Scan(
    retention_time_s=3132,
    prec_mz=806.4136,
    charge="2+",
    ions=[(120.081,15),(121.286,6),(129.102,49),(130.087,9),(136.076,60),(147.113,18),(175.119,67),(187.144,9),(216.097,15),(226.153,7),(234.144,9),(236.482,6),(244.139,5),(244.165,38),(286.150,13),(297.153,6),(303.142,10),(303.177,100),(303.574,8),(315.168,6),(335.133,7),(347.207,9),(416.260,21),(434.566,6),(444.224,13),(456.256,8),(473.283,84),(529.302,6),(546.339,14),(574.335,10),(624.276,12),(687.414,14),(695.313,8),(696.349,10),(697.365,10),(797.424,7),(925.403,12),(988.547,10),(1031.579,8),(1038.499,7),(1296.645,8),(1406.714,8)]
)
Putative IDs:
* KFANILTEAC[Trioxidation]GLQR | 90%
Elemental formula: C68H114N20O23S
Mass error: +2.5 ppm
Intensity explained: 55%
Cleavages seen: 9 of 13
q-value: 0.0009
Protein: medium-chain acyl-CoA ligase (ACSM3, F1MES1)
Position in protein: 106-119
Measured neutral mass: 1610.813 Da
Order taken from the database: K1-A3, N4-I5, T7-E8
Peak identities: 303.18 -> y2; 473.28 -> y4; 175.12 -> y1; 416.26 -> y3; 120.08 -> imm. F; 687.41 -> b6; 546.34 -> a5; 444.22 -> b4-17; 286.15 -> y2-17; 925.40 -> y8; 624.28 -> y5; 988.55 -> b9; 574.34 -> b5; 347.21 -> b3; 695.31 -> y6; 456.26 -> y4-17

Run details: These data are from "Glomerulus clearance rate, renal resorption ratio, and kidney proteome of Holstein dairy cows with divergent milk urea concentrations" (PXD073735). The sample analysed here came from Bos taurus. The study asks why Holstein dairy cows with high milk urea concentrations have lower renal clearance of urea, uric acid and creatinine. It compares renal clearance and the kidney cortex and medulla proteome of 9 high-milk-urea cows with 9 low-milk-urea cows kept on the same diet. Sample details: strain: German Holstein; material: kidney cortex and medulla; medium: total mixed ration, 15% crude protein. Protease for the digest: trypsin. Spectra were acquired on Q Exactive HF.